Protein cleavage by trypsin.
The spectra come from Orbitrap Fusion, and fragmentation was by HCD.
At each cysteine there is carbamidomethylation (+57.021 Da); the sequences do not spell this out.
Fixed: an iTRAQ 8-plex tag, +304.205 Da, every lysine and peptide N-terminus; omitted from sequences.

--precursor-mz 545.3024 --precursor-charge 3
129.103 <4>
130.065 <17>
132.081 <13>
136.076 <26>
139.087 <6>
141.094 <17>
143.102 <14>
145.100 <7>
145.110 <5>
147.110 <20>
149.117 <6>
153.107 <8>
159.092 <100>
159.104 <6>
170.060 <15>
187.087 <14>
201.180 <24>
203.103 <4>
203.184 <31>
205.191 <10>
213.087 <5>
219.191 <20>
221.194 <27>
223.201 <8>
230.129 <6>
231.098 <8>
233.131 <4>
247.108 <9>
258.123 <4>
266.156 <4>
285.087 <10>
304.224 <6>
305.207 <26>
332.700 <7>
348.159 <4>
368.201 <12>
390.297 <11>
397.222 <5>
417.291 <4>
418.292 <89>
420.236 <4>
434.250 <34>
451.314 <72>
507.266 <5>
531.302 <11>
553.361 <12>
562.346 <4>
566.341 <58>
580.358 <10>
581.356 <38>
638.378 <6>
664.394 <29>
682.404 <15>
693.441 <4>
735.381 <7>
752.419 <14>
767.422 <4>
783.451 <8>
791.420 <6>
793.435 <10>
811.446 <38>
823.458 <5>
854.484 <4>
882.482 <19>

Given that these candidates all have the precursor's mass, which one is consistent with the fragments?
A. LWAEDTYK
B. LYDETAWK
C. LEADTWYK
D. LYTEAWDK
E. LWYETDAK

D fits best.

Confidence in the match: almost certain, 99%
Matched peaks: 451.314: y1 | 566.341: y2 | 752.419: y3 | 823.458: y4 | 418.292: b1 | 581.356: b2 | 682.404: b3 | 811.446: b4 | 882.482: b5 | 735.381: y3-NH3 | 368.201: y3-NH3 2+ | 664.394: b3-H2O | 793.435: b4-H2O | 390.297: a1 | 553.361: a2 | 783.451: a4 | 854.484: a5 | 203.103: internal TE-CO | 213.087: internal TE-H2O | 230.129: internal AW-CO | 231.098: internal TE | 258.123: internal AW | 136.076: Imm-Y | 159.092: Imm-W